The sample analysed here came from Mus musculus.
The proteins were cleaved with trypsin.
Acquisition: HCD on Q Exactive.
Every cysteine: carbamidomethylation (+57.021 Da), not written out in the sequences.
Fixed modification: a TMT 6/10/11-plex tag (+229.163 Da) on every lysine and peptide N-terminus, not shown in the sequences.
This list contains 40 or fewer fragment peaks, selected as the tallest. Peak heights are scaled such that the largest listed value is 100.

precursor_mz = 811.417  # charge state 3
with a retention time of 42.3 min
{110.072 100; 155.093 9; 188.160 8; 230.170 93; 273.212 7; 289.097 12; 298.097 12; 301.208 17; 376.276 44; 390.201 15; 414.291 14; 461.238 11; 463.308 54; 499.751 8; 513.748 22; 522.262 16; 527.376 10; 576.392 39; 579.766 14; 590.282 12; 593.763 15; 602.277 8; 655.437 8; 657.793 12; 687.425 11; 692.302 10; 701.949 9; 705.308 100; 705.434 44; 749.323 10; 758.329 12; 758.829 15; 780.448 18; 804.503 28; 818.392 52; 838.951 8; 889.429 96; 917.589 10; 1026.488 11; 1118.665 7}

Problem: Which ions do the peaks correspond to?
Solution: y1+ +K 376.276, y2+ +S 463.308, y3+ +L 576.392, y4+ +E 705.434, y5+ +V 804.503, y6+ +L 917.589, y8+ +SN 1118.665, b1+ +C 390.201, b2+ +A 461.238, b3+ +E 590.282, b4+ +D 705.308, b5+ +L 818.392, b6+ +A 889.429, b7+ +H 1026.488, b7++ 513.748, b8++ +C 593.763, b9++ +Q 657.793, b11++ +SN 758.329, y4-H2O+ 687.425, b10-H2O++ 692.302, b11-H2O++ 749.323, internal-CQ 289.097, internal-HC 298.097, immonium H 110.072, tag ion 230.170, b11++ iso1 758.829

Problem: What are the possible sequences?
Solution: CAEDLAHCQSNLVELSK
Certainty: confident
Alternative assignments: none close